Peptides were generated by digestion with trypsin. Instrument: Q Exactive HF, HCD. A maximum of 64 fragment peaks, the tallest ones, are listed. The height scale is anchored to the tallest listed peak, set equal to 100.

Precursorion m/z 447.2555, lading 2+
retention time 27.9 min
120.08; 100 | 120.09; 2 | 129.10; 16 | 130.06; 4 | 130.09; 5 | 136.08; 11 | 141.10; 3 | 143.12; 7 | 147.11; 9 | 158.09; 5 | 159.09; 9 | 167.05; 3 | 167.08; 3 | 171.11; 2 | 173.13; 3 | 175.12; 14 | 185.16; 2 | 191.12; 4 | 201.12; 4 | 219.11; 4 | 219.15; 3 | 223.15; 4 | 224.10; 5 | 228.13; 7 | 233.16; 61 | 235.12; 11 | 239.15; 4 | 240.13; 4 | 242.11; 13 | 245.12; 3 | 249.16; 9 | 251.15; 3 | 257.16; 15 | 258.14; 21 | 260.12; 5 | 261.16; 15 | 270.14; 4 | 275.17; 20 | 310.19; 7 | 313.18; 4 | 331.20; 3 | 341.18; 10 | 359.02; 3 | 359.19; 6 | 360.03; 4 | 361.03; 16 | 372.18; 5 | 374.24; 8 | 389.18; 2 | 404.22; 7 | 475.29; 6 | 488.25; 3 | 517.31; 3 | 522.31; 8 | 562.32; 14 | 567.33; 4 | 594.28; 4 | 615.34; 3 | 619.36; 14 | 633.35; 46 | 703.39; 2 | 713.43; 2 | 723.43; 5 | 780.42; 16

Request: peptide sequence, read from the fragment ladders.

Precursor m/z 447.2555, charge 2+, neutral mass 892.496 Da.

Reading from the C-terminal end, the y series starts at water plus a proton (19.018):
y1 147.11: +128.09 = K
y2 275.17: +128.06 = Q
y3 374.24: +99.07 = V
y4 475.29: +101.05 = T
y5 562.32: +87.03 = S
y6 633.35: +71.03 = A
y7 780.42: +147.07 = F
Step from the final y ion to the whole peptide (MH+): 113.08 = L/I

The peptide that matches is LFASTVQK, with a calculated mass of 892.502 Da. Caveat: nothing in these steps tells L from I.

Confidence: almost certain, 99%
Assignments: 120.08 = Imm-F, 129.10 = y1-18, 130.09 = y1-17, 147.11 = y1, 173.13 = int. TV-28, 191.12 = int. FA-28, 201.12 = int. TV, 219.11 = int. FA, 228.13 = int. VQ, 233.16 = a2, 242.11 = int. AST-18, 257.16 = y2-18, 258.14 = y2-17, 260.12 = int. AST, 261.16 = b2, 275.17 = y2, 359.19 = int. ASTV, 374.24 = y3, 475.29 = y4, 562.32 = y5, 633.35 = y6, 780.42 = y7